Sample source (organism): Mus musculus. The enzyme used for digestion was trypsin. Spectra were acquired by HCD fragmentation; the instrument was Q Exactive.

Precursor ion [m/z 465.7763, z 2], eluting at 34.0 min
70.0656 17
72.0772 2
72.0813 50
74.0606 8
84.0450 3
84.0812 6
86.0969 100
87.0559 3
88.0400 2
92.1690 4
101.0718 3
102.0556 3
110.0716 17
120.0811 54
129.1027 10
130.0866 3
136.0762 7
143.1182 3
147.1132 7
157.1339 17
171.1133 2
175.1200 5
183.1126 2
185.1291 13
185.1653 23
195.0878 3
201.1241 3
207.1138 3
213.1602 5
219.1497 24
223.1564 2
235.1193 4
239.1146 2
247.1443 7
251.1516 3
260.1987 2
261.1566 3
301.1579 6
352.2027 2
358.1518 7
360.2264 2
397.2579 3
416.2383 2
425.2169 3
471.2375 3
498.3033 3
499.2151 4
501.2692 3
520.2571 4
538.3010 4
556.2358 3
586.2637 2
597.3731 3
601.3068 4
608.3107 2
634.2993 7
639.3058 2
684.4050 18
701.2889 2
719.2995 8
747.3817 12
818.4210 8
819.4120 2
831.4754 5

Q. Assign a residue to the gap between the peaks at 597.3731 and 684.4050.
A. The gap comes to 87.0319. The residue that fits is serine (S), residue mass 87.0320.

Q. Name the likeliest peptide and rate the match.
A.
#1 VFSVTHIK (confident, 99%)

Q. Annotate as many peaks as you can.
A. 72.08 is V immonium | 74.06 is T immonium | 84.08 is K-NH3 immonium | 86.10 is L/I immonium | 110.07 is H immonium | 120.08 is F immonium | 129.10 is y1-H2O | 130.09 is y1-NH3 | 147.11 is y1 | 183.11 is internal VT-H2O | 201.12 is internal VT | 219.15 is a2 | 223.16 is internal HI-CO | 239.11 is internal TH | 247.14 is b2 | 251.15 is internal HI | 260.20 is y2 | 397.26 is y3 | 416.24 is y7^2 | 425.22 is internal SVTH | 498.30 is y4 | 597.37 is y5 | 684.41 is y6 | 831.48 is y7

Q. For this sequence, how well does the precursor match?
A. A theoretical m/z of 465.7740 puts the error at +4.9 ppm.